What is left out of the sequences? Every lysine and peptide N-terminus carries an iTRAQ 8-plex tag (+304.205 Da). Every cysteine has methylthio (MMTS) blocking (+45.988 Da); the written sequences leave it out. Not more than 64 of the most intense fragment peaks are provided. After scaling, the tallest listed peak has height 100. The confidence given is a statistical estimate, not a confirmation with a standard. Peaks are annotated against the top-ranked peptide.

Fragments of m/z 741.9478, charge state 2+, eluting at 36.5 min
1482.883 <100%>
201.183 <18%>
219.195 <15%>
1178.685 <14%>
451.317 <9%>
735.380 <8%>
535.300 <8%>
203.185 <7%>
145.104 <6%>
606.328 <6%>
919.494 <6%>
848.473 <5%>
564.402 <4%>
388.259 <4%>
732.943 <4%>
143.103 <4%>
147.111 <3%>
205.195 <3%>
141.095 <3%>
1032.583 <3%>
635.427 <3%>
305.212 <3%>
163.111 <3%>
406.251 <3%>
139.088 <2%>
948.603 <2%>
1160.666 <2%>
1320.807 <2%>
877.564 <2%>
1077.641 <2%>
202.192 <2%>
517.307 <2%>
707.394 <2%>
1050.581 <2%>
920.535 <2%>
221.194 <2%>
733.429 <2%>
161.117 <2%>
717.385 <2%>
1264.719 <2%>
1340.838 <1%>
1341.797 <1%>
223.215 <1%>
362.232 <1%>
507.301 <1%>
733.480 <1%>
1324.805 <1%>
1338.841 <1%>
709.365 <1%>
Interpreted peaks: y1+ +K = 451.317, y2+ +L = 564.402, y5+ +EIA = 877.564, y6+ +A = 948.603, y7+ +E = 1077.641, b2+ +TE = 535.300, b4+ +AE = 735.380, b5+ +I = 848.473, b6+ +A = 919.494, b7+ +L = 1032.583, a2+ = 507.301, precursor-H2O++ = 732.943, precursor-NH3++ = 733.429, tag ion = 305.212
Candidate peptides:
1) TEAEIALK (prob. 90%)
Chemical formula: C52[13C]14H115N15[15N]2O20 | Theoretical neutral mass: 1481.8915 Da | Precursor error: -7.0 ppm | Intensity explained: 21% | Protein: Plectin (PLEC, Q15149) | Protein positions: 1987-1994 | Residues the ladder does not order: none

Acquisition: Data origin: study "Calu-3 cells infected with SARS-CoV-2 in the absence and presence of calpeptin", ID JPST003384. Derived from Homo sapiens. Sample details: strain: Calu-3; material: cells. Digested with trypsin. Instrument of acquisition: TripleTOF 5600.